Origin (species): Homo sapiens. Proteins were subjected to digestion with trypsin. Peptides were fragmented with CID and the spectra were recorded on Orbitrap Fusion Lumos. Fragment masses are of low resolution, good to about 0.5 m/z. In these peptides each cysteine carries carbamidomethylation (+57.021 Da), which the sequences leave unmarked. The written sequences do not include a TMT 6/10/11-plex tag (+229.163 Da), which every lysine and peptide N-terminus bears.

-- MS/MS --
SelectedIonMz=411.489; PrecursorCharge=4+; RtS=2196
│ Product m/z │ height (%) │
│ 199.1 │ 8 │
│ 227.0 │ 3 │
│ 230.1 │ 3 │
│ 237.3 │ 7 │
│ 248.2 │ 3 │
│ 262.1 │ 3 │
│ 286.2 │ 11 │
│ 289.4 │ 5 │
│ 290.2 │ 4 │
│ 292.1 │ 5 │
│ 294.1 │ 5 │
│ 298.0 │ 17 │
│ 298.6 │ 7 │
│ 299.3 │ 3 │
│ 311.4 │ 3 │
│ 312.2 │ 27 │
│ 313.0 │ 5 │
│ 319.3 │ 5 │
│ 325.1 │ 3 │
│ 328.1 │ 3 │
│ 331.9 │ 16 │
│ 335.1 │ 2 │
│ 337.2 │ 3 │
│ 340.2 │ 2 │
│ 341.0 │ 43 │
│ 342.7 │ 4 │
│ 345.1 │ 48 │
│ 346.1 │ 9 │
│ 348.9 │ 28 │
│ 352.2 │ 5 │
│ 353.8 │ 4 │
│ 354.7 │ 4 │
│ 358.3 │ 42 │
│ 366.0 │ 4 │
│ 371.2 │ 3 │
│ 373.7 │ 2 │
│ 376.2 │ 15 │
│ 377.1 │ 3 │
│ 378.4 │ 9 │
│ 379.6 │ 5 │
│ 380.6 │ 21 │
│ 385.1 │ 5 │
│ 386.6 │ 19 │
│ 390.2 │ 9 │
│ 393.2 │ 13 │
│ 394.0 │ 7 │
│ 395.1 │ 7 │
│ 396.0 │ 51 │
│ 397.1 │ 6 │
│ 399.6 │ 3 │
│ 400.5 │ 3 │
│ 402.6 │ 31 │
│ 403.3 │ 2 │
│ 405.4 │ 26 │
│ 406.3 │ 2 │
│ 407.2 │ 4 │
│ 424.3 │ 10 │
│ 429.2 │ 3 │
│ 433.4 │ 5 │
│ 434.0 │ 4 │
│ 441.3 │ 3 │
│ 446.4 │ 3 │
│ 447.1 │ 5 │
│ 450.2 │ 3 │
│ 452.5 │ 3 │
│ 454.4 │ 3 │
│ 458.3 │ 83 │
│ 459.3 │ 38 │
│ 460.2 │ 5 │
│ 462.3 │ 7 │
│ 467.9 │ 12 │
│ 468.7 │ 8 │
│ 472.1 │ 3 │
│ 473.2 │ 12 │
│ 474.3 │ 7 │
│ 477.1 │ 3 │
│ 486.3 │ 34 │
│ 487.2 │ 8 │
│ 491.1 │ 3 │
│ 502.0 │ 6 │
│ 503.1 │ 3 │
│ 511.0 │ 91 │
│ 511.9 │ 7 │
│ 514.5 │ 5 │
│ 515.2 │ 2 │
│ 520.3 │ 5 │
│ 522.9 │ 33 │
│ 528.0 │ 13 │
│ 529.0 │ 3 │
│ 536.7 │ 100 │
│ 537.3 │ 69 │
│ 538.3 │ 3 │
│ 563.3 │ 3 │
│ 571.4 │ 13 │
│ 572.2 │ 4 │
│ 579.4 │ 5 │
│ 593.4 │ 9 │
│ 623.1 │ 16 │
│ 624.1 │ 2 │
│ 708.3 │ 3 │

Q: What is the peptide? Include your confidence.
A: AGQHPSQHLIGLR [very high, 99%]

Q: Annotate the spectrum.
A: 345.1 y3, 458.3 y4, 571.4 y5, 286.2 y5²⁺, 511.0 y9²⁺, 341.0 y9³⁺, 386.6 y10³⁺, 486.3 b3, 312.2 b4²⁺, 536.7 b8²⁺, 593.4 b9²⁺, 396.0 b9³⁺, 528.0 b8-H2O²⁺, 358.3 b2 or b8³⁺, 487.2 b3 iso1, 572.2 y5 iso1

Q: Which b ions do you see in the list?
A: b3, b4, b8 and b9.

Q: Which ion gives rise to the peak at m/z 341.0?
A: The m/z 341.0 peak is y9³⁺, meaning the last 9 residues (PSQHLIGLR), charge 3+.

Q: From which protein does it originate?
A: Vezatin (VEZT, Q9HBM0), residues 247 to 259.